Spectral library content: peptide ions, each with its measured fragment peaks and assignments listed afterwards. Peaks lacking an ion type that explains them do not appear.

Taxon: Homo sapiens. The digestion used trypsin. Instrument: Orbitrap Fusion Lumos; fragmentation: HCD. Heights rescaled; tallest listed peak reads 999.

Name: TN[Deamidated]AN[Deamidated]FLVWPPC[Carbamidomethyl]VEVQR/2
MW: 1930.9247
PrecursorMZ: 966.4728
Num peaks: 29
175.12 29 y1
235.11 34 N[Deamidated]F-CO internal
263.10 51 N[Deamidated]F internal
376.19 72 N[Deamidated]FL internal
385.14 36 b4-H2O
402.25 29 y3
403.15 45 b4
449.17 25 N[Deamidated]AN[Deamidated]F internal
475.26 32 N[Deamidated]FLV internal
492.75 44 y8++
522.22 22 a5
532.21 61 b5-H2O
550.22 25 b5
583.26 22 PPC[Carbamidomethyl]VE internal
635.31 29 a6
645.29 55 b6-H2O
663.30 39 b6
734.37 23 a7
744.36 37 b7-H2O
762.37 37 b7
887.44 98 y7
984.50 999 y8
1152.56 21 y9-H2O
1153.55 33 y9-NH3
1170.58 527 y9
1269.65 190 y10
1382.73 132 y11
1529.80 39 y12
1644.83 26 y13
Certainty: 0.95